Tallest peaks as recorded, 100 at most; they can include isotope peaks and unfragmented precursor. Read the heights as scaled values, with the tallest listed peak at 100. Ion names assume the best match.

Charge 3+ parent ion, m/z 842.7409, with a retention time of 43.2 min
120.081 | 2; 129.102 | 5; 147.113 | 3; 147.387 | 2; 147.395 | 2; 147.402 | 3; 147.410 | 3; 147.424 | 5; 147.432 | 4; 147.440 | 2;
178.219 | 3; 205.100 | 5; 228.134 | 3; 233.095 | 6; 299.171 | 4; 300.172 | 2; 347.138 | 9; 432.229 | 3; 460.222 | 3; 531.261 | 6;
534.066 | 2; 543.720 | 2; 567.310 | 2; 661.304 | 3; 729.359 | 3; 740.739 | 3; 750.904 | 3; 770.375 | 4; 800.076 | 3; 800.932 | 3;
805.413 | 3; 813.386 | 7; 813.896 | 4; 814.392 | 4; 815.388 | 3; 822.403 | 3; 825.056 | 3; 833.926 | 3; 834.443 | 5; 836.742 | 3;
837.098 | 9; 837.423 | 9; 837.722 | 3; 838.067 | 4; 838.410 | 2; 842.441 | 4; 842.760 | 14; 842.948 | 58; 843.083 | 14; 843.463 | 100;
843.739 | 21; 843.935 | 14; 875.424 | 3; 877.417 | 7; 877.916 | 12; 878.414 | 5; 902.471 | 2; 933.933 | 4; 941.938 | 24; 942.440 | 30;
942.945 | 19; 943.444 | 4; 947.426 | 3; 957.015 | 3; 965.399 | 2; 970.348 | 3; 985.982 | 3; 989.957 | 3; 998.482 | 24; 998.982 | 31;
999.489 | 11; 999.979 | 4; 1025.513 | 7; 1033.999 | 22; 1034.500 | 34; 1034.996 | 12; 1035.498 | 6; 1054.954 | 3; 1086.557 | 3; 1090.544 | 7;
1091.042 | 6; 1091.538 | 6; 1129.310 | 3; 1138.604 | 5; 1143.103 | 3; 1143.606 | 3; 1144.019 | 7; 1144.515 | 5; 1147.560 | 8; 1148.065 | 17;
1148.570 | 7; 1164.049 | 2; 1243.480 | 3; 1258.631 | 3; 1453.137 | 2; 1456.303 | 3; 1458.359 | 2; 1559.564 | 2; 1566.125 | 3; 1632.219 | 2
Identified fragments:
| m/z | ion |
|---|---|
| 813.386 | y14²⁺ |
| 877.417 | y15²⁺ |
| 941.938 | y16²⁺ |
| 998.482 | y17²⁺ |
| 1033.999 | y18²⁺ |
| 1090.544 | y19²⁺ |
| 1147.560 | y20²⁺ |
| 233.095 | b2 |
| 347.138 | b3 |
| 460.222 | b4 |
| 531.261 | b5 |
| 989.957 | y17-NH3²⁺ |
| 205.100 | a2 |
| 432.229 | a4 |
| 836.742 | precursor-H2O³⁺ |
| 299.171 | int(NLA) |
| 877.916 | y15²⁺ isotope |
| 878.414 | y15²⁺ 2nd isotope |
| 942.440 | y16²⁺ isotope |
| 942.945 | y16²⁺ 2nd isotope |
| 943.444 | y16²⁺ 3rd isotope |
| 998.982 | y17²⁺ isotope |
| 999.489 | y17²⁺ 2nd isotope |
| 1034.500 | y18²⁺ isotope |
| 1034.996 | y18²⁺ 2nd isotope |
| 1035.498 | y18²⁺ 3rd isotope |
| 1091.042 | y19²⁺ isotope |
| 1091.538 | y19²⁺ 2nd isotope |
| 1148.065 | y20²⁺ isotope |
| 1148.570 | y20²⁺ 2nd isotope |
Possible identities:
* TMNLAIEQSSQAYEQRVEAMAR | 90%
Modified residues: none
Calculated mass: 2525.2003 Da
Precursor error: +0.2 ppm
Share of listed intensity explained: 44%
Bonds covered: 7 of 21

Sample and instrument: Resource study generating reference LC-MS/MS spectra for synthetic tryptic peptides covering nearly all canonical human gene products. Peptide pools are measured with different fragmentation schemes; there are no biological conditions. Conditions of this sample: run type: standard. The fragments were produced by HCD. These are synthetic peptides, not a digest.